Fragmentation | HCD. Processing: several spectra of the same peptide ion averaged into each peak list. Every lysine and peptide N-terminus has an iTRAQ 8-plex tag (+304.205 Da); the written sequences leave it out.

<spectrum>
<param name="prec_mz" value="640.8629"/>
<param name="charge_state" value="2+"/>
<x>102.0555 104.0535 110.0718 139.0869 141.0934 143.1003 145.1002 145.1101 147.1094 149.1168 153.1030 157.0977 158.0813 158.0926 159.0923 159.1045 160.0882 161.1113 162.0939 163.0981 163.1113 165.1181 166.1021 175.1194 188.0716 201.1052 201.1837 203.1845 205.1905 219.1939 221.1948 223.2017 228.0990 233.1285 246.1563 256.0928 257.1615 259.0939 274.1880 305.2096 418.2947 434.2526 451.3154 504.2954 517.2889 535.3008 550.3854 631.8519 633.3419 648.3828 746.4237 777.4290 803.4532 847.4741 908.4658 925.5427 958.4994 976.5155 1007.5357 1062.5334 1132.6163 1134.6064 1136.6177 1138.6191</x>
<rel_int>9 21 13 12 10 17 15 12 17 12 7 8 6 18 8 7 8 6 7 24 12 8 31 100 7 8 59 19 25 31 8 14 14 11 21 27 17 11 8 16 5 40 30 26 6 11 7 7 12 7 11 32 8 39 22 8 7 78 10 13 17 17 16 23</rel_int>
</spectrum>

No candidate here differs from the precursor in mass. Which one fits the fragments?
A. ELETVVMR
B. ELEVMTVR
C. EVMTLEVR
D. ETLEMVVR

D, namely ETLEMVVR. Compare the matched b and y ions: 5 for A, 5 for B, 5 for C and 12 for D.

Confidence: 99%
Fragment assignments:
102.0555 Imm-E
104.0535 Imm-M
158.0926 y1-NH3
175.1194 y1
257.1615 y2-NH3
274.1880 y2
305.2096 cleaved tag
434.2526 b1
504.2954 y4
517.2889 b2-H2O
535.3008 b2
631.8519 precursor-H2O 2+
633.3419 y5
648.3828 b3
746.4237 y6
777.4290 b4
847.4741 y7
908.4658 b5
1007.5357 b6